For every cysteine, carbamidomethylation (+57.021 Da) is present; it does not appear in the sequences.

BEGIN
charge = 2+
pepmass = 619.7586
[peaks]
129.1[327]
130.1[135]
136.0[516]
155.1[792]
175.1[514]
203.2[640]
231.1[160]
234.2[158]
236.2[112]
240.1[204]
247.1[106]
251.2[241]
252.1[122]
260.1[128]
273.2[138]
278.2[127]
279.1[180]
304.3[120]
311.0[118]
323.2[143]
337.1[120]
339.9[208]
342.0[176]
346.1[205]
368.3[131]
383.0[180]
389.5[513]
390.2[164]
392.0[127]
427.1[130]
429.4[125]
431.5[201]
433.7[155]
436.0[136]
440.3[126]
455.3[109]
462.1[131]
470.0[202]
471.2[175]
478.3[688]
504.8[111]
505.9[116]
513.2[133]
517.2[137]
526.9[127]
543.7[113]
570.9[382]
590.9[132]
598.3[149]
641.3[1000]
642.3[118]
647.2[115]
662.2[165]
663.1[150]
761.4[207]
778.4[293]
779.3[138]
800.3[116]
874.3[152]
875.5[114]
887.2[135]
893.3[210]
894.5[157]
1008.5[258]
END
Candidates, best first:
- VMDDHYSSER (prob. 99%)
Intensity explained: 43%
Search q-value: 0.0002
Species: Rattus norvegicus
Precursor neutral mass: 1237.503 Da
Order not fixed by the main ion series: V1-M2
Assignments:
mz,ion
136.0,immonium Y
175.1,y1
203.2,a2
231.1,b2
304.3,y2
346.1,b3
389.5,y6++
478.3,y4
504.8,y8++
598.3,b5
641.3,y5
642.3,y5 isotope
761.4,b6 or y6-NH3
778.4,y6
779.3,y6 isotope
893.3,y7
1008.5,y8

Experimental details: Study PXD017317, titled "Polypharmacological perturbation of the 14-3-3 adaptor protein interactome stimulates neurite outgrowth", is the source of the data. Sample origin: Rattus norvegicus. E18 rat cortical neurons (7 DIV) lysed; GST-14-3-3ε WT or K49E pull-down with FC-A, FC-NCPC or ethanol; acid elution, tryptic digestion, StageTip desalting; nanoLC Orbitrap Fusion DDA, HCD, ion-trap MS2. The sample: material: cortical neuron lysate; time: 7 days in vitro; extract: GST-14-3-3 epsilon pull-down. Proteins were proteolysed with trypsin. Mass spectrometer: Orbitrap Fusion. Fragment m/z values are accurate only to about 0.5.